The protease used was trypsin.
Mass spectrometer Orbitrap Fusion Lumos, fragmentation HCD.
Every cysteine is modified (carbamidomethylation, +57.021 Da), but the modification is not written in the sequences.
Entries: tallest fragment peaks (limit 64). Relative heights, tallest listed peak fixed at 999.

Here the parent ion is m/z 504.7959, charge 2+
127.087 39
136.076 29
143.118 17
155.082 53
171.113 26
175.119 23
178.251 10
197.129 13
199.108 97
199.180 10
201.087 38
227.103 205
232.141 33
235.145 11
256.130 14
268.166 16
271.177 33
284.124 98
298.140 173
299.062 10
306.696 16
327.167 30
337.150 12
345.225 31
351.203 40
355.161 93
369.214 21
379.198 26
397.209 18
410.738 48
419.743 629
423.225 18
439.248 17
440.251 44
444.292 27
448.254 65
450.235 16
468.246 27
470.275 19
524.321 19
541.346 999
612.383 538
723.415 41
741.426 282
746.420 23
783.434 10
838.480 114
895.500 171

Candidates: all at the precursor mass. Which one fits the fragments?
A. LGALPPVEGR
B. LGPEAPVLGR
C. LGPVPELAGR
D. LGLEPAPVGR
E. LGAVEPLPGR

LGPEAPVLGR, candidate B.

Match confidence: very strong
Annotation: 127.09 -> internal-GP-CO | 143.12 -> a2 | 155.08 -> internal-GP | 171.11 -> b2 | 175.12 -> y1 | 197.13 -> internal-PV | 199.11 -> internal-PE-CO | 201.09 -> internal-EA | 227.10 -> internal-PE | 232.14 -> y2 | 268.17 -> b3 | 271.18 -> y5 2+ | 284.12 -> internal-GPE | 298.14 -> internal-PEA | 306.70 -> y6 2+ | 345.23 -> y3 | 355.16 -> internal-GPEA | 369.21 -> a4 | 379.20 -> b4-H2O | 397.21 -> b4 | 410.74 -> y8-H2O 2+ | 419.74 -> y8 2+ | 439.25 -> y9-H2O 2+ | 440.25 -> a5 | 444.29 -> y4 | 448.25 -> y9 2+ | 450.24 -> b5-H2O | 468.25 -> b5 | 524.32 -> y5-NH3 | 541.35 -> y5 | 612.38 -> y6 | 723.42 -> y7-H2O | 741.43 -> y7 | 838.48 -> y8 | 895.50 -> y9